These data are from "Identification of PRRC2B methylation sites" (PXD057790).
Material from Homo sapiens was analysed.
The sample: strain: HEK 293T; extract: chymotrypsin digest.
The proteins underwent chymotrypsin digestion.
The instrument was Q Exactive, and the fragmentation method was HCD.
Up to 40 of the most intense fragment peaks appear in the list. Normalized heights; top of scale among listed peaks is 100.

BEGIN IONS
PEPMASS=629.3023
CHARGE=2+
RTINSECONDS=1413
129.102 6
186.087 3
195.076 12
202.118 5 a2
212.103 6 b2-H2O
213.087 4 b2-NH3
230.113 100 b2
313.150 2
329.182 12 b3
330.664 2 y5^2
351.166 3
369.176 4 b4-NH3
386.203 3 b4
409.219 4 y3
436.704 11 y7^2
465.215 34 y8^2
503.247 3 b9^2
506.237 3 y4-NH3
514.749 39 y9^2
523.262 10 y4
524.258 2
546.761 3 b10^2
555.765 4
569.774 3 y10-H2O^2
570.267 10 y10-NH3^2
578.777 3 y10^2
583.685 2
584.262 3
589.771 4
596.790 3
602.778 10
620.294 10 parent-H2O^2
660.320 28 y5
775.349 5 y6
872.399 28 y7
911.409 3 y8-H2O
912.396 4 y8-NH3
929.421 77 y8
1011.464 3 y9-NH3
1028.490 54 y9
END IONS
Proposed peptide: TQVGPDHNRSF 99%
Mods: none | Chemical formula: C53H80N18O18 | Matched intensity: 90% | Cleavages seen: 10 of 10 | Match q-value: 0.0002 | Observed mass: 1256.590 Da